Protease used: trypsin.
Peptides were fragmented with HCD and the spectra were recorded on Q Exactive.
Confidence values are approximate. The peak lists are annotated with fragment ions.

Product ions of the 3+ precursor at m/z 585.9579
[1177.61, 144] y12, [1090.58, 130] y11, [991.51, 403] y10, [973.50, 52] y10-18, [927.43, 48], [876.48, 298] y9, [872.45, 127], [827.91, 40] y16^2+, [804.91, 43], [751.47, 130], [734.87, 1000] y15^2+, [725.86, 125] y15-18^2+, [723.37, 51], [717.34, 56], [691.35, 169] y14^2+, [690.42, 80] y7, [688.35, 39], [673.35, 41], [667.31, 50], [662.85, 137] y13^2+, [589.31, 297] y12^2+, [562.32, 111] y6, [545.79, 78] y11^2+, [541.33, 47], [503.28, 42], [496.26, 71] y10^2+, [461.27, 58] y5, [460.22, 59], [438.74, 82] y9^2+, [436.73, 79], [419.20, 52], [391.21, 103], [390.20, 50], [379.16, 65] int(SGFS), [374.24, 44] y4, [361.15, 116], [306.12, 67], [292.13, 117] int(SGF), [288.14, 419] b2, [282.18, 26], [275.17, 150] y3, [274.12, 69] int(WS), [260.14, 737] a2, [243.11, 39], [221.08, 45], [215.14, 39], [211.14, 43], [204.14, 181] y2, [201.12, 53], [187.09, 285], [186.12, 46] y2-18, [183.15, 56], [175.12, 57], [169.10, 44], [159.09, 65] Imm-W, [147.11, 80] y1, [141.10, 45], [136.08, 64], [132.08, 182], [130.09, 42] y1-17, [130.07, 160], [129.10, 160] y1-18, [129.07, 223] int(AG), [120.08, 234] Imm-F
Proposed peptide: TWSGFSVDGEKTSVAGK
Confidence: 0.99
Chemical formula: C77H118N20O27 | Calculated mass: 1754.8475 Da | Backbone bonds with an ion: 15 of 16 | Stretches of unproven order: G9-E10